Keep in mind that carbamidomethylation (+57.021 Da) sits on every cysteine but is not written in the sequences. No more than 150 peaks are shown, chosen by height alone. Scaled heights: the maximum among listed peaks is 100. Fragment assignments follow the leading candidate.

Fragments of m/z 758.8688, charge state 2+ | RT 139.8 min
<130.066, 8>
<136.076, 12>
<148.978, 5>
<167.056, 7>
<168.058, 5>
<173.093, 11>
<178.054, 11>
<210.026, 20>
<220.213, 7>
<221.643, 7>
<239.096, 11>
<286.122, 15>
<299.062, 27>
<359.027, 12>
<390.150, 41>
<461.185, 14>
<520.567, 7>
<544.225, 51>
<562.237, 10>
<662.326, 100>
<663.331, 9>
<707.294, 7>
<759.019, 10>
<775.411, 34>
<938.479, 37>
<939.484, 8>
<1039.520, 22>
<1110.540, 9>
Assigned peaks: 662.326 y5, 775.411 y6 +L, 938.479 y7 +Y, 1039.520 y8 +T, 390.150 b3-NH3, 461.185 b4-NH3, 562.237 b5-NH3, 173.093 AT internal, 136.076 Imm-Y, 663.331 y5 M+1, 939.484 y7 M+1
Match: QFMATYLPEFNR (0.90)
Modified residues: none
Formula: C70H101N17O19S
Intensity explained: 58%
From protein: Large ribosomal subunit protein mL43 (LtaPh_3120200, A0A640KQ43)
Protein positions: 27-38
Species: Leishmania tarentolae
Neutral mass: 1515.723 Da
Residues whose order the peaks leave open: Q1-A4, P8-R12

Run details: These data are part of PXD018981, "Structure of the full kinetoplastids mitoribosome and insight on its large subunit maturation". Species listed for the study: Leishmania tarentolae and Trypanosoma cruzi cruzi. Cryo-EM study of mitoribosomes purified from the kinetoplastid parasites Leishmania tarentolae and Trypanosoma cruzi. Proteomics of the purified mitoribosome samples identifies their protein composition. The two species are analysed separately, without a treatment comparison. Protein cleavage by trypsin. Source instrument: Q Exactive.